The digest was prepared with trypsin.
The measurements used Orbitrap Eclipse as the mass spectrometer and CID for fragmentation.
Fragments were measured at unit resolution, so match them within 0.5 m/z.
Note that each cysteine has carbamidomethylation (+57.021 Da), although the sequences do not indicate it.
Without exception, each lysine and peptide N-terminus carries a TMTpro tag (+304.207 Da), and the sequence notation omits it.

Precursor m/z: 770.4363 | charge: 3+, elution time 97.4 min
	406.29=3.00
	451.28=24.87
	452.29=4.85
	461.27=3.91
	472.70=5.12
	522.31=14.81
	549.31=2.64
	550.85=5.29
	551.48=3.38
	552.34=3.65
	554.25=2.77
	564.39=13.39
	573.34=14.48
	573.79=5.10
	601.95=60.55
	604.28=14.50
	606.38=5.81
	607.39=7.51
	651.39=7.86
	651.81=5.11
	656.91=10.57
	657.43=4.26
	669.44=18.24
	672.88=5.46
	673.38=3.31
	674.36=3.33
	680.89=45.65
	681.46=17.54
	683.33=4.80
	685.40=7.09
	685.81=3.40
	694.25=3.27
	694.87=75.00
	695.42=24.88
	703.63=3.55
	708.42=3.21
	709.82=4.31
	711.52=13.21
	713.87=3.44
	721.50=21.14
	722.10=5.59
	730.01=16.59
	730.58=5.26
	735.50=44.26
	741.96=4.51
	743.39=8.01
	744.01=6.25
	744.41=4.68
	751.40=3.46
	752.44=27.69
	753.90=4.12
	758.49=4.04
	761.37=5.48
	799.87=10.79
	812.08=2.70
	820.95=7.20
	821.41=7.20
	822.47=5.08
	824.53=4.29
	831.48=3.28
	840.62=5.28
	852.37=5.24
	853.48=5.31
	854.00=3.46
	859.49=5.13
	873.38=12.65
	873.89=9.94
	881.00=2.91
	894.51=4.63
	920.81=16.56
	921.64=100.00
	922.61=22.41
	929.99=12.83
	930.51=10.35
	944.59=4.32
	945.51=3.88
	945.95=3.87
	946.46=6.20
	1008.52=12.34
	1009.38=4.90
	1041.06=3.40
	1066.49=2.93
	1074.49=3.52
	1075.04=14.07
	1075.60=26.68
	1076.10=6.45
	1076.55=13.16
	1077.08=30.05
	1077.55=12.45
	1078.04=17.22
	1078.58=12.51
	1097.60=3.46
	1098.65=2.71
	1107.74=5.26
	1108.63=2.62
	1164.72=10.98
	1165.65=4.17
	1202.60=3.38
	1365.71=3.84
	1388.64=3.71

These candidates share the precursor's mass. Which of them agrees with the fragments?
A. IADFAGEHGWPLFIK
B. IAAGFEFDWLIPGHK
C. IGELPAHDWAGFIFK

A
For the b and y ions, the match counts are 26 for A, 6 for B and 7 for C.

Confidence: 0.99
Interpreted peaks: 451.28: y1, 452.29: y1 iso1, 564.39: y2, 573.34: b8++, 601.95: b9++, 604.28: b3, 651.39: y8++, 694.87: b10++, 711.52: y3, 735.50: y10-H2O++, 743.39: b11++, 751.40: b4, 799.87: b12++, 824.53: y4, 853.48: y12++, 873.38: b13++, 921.64: y5, 922.61: y5 iso1, 929.99: b14++, 946.46: y14++, 1008.52: b7, 1009.38: b7 iso1, 1107.74: y6, 1108.63: y6 iso1, 1164.72: y7, 1165.65: y7 iso1, 1202.60: b9, 1388.64: b10